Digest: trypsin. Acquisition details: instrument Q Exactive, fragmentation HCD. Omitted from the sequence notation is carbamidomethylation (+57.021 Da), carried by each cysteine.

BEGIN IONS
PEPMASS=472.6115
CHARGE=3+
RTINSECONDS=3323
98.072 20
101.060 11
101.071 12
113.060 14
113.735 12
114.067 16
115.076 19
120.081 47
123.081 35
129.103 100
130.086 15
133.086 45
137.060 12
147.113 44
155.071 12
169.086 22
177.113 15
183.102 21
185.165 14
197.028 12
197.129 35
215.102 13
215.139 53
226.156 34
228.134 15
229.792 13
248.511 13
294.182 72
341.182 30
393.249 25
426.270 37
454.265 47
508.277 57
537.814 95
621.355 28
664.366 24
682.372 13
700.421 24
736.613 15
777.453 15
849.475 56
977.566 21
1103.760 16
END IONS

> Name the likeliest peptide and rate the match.
ELVPKDILDVFK
Certainty: 0.99

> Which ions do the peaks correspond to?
{"y1": 147.113, "y2": 294.182, "y3": 393.249, "y3++": 197.129, "y4": 508.277, "y5": 621.355, "y7": 849.475, "y8": 977.566, "y9++": 537.814, "b6": 682.372, "y1-H2O": 129.103, "y1-NH3": 130.086, "b6-H2O": 664.366, "b7-H2O": 777.453, "a2": 215.139, "internal DV": 215.102, "internal PK": 226.156, "internal PKD": 341.182, "internal PKDI": 454.265, "immonium F": 120.081}

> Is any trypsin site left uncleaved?
1 skipped, after K5.

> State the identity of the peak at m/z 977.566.
The peak at m/z 977.566 comes from y8, that is, the last 8 residues (KDILDVFK), charge 1+.